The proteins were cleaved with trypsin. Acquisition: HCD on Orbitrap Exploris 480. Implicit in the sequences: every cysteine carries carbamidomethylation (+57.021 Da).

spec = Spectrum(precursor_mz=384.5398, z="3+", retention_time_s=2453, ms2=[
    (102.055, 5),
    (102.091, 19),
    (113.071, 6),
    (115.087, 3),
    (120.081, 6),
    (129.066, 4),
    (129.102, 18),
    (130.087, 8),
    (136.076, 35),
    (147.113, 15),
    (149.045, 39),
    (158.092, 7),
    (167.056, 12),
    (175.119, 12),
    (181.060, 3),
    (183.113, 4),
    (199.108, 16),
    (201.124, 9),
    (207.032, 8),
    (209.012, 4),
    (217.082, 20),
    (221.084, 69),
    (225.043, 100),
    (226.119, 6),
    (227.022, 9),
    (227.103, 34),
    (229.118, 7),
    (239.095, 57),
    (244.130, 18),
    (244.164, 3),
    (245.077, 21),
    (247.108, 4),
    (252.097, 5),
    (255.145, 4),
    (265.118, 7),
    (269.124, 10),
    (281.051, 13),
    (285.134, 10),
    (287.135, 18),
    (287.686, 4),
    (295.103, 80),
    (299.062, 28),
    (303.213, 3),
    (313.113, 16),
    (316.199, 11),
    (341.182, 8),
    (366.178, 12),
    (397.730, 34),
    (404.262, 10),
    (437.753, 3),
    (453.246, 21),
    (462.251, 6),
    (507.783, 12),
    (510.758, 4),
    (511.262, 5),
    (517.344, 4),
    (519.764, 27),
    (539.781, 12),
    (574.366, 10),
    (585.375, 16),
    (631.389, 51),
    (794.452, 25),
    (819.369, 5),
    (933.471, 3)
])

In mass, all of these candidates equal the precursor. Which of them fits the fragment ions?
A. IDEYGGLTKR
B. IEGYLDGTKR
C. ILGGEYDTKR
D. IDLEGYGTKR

The answer is A, IDEYGGLTKR. Counting the matched b and y ions gives 13 for A, 4 for B, 4 for C and 7 for D.

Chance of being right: 99%
Fragment annotation:
  102.055 Imm-E
  136.076 Imm-Y
  158.092 y1-NH3+
  175.119 y1+
  201.124 a2+
  229.118 b2+
  287.686 y5++
  303.213 y2+
  316.199 y6++
  397.730 y7++
  404.262 y3+
  453.246 y8-H2O++
  462.251 y8++
  510.758 y9-H2O++
  511.262 y9-H2O++ M+1
  517.344 y4+
  519.764 y9++
  574.366 y5+
  631.389 y6+
  794.452 y7+